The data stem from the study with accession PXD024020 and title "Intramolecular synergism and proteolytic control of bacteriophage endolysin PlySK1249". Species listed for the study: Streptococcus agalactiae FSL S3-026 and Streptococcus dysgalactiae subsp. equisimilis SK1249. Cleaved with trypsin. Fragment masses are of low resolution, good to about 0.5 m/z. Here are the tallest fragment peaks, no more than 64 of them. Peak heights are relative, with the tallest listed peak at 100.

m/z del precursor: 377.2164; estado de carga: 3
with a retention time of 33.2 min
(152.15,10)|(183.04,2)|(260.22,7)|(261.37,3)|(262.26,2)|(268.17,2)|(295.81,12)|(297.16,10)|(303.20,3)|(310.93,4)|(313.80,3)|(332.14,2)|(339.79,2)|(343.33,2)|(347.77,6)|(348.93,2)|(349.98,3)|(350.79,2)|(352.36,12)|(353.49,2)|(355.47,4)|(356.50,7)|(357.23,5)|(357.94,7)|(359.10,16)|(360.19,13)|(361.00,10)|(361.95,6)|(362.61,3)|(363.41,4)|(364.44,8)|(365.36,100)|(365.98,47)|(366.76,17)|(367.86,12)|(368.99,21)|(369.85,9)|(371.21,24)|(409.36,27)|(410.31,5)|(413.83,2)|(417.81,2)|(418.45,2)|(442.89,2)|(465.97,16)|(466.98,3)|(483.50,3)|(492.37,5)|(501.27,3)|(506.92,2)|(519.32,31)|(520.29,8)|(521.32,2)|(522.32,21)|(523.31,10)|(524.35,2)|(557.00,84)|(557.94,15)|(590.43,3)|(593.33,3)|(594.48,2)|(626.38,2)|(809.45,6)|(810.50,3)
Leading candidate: QALNLATDRK (very strong, 99%)
PTMs: none
Molecular formula: C47H84N16O16
Bond coverage: 6 of 9
Measured neutral mass: 1128.627 Da
Assigned peaks: y4+ at 519.32, y7++ at 409.36, precursor-H2O+++ at 371.21, b5-H2O+ at 522.32, y8++ at 465.97, y5++ at 295.81, y6++ at 352.36, b5-H2O+ M+1 at 523.31, b6-H2O++ at 297.16, y2++ at 152.15, y4+ M+1 at 520.29, b8-H2O+ at 809.45, y5+ at 590.43, b8-H2O+ M+1 at 810.50, y2+ at 303.20, b2-NH3+ at 183.04